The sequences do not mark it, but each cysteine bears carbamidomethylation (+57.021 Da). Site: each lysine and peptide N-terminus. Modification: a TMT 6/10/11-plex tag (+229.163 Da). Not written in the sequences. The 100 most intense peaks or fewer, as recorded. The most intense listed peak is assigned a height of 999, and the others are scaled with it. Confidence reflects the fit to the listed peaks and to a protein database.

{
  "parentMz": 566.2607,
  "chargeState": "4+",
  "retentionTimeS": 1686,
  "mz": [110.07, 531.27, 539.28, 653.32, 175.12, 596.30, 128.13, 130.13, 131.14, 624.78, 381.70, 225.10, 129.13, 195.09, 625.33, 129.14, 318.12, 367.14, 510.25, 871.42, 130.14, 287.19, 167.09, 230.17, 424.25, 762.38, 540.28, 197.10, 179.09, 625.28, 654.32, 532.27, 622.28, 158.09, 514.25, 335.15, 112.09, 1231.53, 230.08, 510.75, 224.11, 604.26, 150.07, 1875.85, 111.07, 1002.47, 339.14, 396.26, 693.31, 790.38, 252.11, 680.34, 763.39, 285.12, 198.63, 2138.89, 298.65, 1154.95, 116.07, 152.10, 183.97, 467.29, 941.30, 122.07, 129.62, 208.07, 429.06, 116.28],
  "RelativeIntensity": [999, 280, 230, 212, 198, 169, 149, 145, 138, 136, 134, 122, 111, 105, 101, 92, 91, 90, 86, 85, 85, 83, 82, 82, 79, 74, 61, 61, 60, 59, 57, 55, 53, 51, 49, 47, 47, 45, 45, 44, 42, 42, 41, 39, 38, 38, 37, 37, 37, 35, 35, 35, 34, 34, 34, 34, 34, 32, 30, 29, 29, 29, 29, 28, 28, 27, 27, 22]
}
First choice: GHDGGHSHGGDMSNRPVCR (99%)
PTMs: only the fixed ones | Theoretical neutral mass: 2261.0130 Da | Share of listed intensity explained: 86% | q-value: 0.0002 | Protein: Serine/threonine-protein phosphatase 1 regulatory subunit 10 (PPP1R10, Q96QC0) | Order taken from the database: G9-D11, M12-R15, P16-V17
Fragment ions:
- 110.07: H immonium
- 531.27: y4
- 539.28: b3
- 653.32: b5
- 175.12: y1
- 596.30: b4
- 128.13: tag reporter
- 130.13: tag reporter
- 131.14: tag reporter
- 624.78: y11²⁺
- 225.10: HS internal
- 129.13: tag reporter
- 195.09: GH internal
- 625.33: a5
- 129.14: tag reporter
- 318.12: y2-NH3
- 367.14: HDGG internal
- 510.25: y8²⁺
- 871.42: y7-NH3
- 130.14: tag reporter
- 287.19: b1
- 167.09: GH-CO internal
- 230.17: tag ion
- 424.25: b2
- 762.38: a6
- 540.28: b3 iso1
- 197.10: HS-CO internal
- 625.28: y11²⁺ iso1
- 654.32: b5 iso1
- 532.27: y4 iso1
- 622.28: b11²⁺
- 158.09: y1-NH3
- 514.25: y4-NH3
- 335.15: y2
- 112.09: R-NH3 immonium
- 1231.53: y11-NH3
- 230.08: DGG internal
- 510.75: y8²⁺ iso1
- 111.07: H immonium iso1
- 1002.47: y8-NH3
- 339.14: GGHS internal
- 396.26: a2
- 693.31: y12²⁺
- 790.38: b6
- 252.11: GGH internal
- 763.39: a6 iso1
- 298.65: b4²⁺

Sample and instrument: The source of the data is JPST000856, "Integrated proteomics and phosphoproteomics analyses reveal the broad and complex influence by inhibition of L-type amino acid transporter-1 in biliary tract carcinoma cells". Sample source (organism): Homo sapiens. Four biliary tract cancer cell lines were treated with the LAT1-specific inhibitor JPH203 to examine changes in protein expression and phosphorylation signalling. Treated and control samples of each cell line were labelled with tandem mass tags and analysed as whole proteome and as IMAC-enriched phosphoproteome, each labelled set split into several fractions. Conditions of this sample: strain: KKU-213; material: biliary tract cancer cells; extract: whole proteome. enzyme=trypsin. MS instrument: Q Exactive.